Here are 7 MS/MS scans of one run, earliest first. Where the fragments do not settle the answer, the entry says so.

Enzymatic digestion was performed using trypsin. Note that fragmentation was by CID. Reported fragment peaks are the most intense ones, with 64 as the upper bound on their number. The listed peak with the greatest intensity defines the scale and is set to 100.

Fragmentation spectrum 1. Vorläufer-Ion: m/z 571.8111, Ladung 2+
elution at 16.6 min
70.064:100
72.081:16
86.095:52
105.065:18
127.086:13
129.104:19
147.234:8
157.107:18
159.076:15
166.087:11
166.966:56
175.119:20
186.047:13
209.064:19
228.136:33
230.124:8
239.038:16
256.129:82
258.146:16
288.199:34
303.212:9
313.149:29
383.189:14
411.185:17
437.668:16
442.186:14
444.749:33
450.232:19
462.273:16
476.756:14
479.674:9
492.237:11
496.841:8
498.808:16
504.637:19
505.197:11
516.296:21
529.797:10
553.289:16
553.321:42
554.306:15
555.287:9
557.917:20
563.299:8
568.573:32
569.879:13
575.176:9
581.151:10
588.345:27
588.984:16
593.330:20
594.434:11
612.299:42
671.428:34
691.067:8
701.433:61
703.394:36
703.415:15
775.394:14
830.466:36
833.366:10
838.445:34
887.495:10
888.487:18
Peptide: [+27.9949]-NIGELGVEKR, high, 85%
PTMs: formylation on the N-terminus; Chemical formula: C48H83N15O17; Error: -1.3 ppm; Neutral mass: 1141.608 Da; Residues the ladder does not order: N1-I2, V7-E8
Fragment annotation: V immonium = 72.081; L/I immonium = 86.095; y1-H2O = 157.107; y1 = 175.119; a2 = 228.136; b2 = 256.129; y2 = 303.212; b3 = 313.149; b4 = 442.186; b5 = 555.287; p-NH3++ = 563.299; y5 = 588.345; b6 = 612.299; y6 = 701.433; y7 = 830.466; y8 = 887.495

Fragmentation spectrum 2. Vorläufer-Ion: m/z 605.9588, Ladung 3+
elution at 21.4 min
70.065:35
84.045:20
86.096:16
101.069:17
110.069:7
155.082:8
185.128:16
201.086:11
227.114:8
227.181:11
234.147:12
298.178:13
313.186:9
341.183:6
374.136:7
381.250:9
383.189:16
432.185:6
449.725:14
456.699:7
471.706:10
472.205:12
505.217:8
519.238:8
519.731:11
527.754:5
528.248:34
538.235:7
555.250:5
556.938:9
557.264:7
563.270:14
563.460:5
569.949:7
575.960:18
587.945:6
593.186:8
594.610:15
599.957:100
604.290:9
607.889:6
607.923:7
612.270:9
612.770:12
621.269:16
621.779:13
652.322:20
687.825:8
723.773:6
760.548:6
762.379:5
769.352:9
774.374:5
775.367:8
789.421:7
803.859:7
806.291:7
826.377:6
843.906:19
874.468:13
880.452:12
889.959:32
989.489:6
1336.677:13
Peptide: no confident match
Neutral mass: 1814.855 Da

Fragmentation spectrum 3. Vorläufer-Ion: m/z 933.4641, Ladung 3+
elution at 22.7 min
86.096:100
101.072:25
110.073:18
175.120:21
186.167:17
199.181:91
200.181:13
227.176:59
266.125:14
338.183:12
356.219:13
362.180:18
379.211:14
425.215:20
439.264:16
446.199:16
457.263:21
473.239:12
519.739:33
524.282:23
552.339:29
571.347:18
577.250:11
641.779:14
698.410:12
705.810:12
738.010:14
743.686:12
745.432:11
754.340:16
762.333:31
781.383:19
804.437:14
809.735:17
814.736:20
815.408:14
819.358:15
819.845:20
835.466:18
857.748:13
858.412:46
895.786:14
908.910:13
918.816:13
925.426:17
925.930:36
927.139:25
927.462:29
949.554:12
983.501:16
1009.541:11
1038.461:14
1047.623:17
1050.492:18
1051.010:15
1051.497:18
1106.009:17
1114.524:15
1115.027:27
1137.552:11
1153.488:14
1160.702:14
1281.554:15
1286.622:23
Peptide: IIETLQHIVLN[+0.9840]NQQDFHDDVSYR, moderate, 75%; alternatively IIETLQHIVLNNQQDFHDDVSYR at M+1, very low, 10%; alternatively IIETLQHIVLNN[+0.9840]QQDFHDDVSYR, very low, 5%; alternatively IIETLQHIVLNNQ[+0.9840]QDFHDDVSYR, very low, 5%
Neutral mass: 2797.370 Da
Fragment annotation, taking the likeliest candidate: L/I immonium = 86.096; Q immonium = 101.072; H immonium = 110.073; y1 = 175.120; a2 = 199.181; b2 = 227.176; int(QH) = 266.125; y2 = 338.183; b3 = 356.219; int(LQH) = 379.211; y3 = 425.215; b4-H2O = 439.264; y7++ = 446.199; b4 = 457.263; y8++ = 519.739; y4 = 524.282; b5-H2O = 552.339; y9++ = 577.250; b6 = 698.410; y6 = 754.340; y12++ = 762.333; y13++ = 819.845; b7 = 835.466; y15++ = 925.930; p-H2O+++ = 927.462; y8 = 1038.461; b9 = 1047.623; y17++ = 1051.010; y18-H2O++ = 1106.009; y18++ = 1115.027; y9 = 1153.488; b10 = 1160.702; y10 = 1281.554; y21++ = 1286.622

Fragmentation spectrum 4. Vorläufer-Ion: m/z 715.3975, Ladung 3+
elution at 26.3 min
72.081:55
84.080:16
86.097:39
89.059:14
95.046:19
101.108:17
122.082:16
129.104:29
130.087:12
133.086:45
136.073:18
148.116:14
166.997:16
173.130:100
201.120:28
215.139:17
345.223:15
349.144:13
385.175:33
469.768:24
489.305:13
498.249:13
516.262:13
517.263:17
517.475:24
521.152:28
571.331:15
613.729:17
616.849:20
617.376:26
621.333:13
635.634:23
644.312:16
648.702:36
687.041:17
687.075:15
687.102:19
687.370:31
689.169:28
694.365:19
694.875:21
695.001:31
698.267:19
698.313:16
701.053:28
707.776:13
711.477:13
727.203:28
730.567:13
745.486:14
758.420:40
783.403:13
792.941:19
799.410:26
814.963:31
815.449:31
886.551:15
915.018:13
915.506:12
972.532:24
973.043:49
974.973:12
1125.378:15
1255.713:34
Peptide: no reliable match
Neutral mass: 2143.171 Da

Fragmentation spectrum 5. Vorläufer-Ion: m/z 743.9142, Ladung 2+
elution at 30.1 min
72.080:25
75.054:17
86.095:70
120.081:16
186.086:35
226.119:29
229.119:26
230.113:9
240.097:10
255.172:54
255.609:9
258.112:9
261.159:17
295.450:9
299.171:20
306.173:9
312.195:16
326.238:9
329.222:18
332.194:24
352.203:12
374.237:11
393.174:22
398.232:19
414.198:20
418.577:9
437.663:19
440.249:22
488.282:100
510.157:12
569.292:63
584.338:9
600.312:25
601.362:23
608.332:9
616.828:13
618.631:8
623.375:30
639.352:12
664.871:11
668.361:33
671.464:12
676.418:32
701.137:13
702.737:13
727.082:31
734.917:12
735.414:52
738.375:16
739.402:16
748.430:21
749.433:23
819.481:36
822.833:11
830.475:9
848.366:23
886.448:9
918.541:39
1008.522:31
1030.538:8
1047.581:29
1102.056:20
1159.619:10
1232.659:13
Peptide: [+27.9949]-ILGQEVAFININK, high, 90%
PTMs: formylation on the N-terminus; Chemical formula: C68H111N17O20; Error: -3.6 ppm; Neutral mass: 1485.814 Da; Residues the ladder does not order: I1-L2, N12-K13
Fragment annotation: V immonium = 72.080; L/I immonium = 86.095; F immonium = 120.081; int(GQ) = 186.086; int(EV) = 229.119; b2 = 255.172; y2 = 261.159; int(LGQ) = 299.171; b3 = 312.195; int(AFI) = 332.194; y3 = 374.237; int(GQEV) = 414.198; b4 = 440.249; y4 = 488.282; b5 = 569.292; y5-NH3 = 584.338; y5 = 601.362; y11-NH3++ = 608.332; y11++ = 616.828; y12-NH3++ = 664.871; b6 = 668.361; p-H2O++ = 734.917; p-NH3++ = 735.414; b7 = 739.402; y6 = 748.430; y7 = 819.481; y8 = 918.541; y9-NH3 = 1030.538; y9 = 1047.581; y11 = 1232.659

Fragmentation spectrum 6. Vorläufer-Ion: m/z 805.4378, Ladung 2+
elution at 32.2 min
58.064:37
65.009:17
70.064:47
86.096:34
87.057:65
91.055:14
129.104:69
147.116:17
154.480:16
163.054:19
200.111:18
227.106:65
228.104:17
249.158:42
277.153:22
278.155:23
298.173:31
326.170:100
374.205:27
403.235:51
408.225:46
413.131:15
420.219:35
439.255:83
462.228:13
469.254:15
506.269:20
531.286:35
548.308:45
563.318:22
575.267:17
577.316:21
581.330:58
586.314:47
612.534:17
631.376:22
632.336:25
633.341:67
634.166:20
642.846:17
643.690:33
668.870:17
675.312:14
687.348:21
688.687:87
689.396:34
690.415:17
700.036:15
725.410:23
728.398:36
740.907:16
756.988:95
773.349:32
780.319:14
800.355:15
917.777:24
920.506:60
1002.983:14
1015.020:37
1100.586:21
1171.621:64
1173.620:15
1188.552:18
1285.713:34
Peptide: [+27.9949]-TPVLAAFLHGISNNK, high, 90%
PTMs: formylation on the N-terminus; Chemical formula: C73H116N20O21; Error: -0.8 ppm; Neutral mass: 1608.861 Da; Residues the ladder does not order: T1-V3, L8-H9, G10-I11, S12-K15
Fragment annotation: P immonium = 70.064; L/I immonium = 86.096; y1-H2O = 129.104; a3 = 298.173; b3 = 326.170; int(LAAF) = 403.235; b4 = 439.255; y4 = 462.228; int(AFLH) = 469.254; y9-H2O++ = 506.269; b6-H2O = 563.318; b6 = 581.330; y11++ = 586.314; y6 = 632.336; b7 = 728.398; y10 = 1100.586; y11 = 1171.621

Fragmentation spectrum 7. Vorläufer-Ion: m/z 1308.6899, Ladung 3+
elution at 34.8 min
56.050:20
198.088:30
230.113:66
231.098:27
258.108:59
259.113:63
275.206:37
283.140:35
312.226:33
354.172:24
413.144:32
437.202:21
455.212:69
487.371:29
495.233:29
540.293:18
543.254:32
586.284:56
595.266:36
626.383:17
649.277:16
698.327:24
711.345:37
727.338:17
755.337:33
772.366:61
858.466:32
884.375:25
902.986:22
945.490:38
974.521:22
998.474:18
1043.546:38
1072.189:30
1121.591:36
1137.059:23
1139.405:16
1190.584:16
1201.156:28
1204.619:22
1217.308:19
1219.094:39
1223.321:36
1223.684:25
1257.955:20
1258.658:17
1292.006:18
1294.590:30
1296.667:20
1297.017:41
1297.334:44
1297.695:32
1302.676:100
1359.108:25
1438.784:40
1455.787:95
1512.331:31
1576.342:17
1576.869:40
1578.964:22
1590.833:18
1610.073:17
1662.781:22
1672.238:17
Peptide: QELTNWEIAQ[+0.9840]TVLVALHSSSPTQEVMEEATLIVKK, moderate, 70%; alternatively QELTNWEIAQTVLVALHSSSPTQEVMEEATLIVKK at M+1, very low, 10%
A deamidated peptide is hard to tell from a heavier isotope of the unmodified one.
Neutral mass: 3923.048 Da
Fragment annotation, taking the likeliest candidate: a2 = 230.113; b2 = 258.108; y2 = 275.206; b3-NH3 = 354.172; b4-NH3 = 455.212; int(NWEI) = 543.254; b5 = 586.284; b6-NH3 = 755.337; b6 = 772.366; y15++ = 858.466; b7-NH3 = 884.375; y17++ = 945.490; b17++ = 974.521; p-H2O+++ = 1302.676; y27++ = 1455.787; y28++ = 1512.331; y29++ = 1576.869; b30++ = 1662.781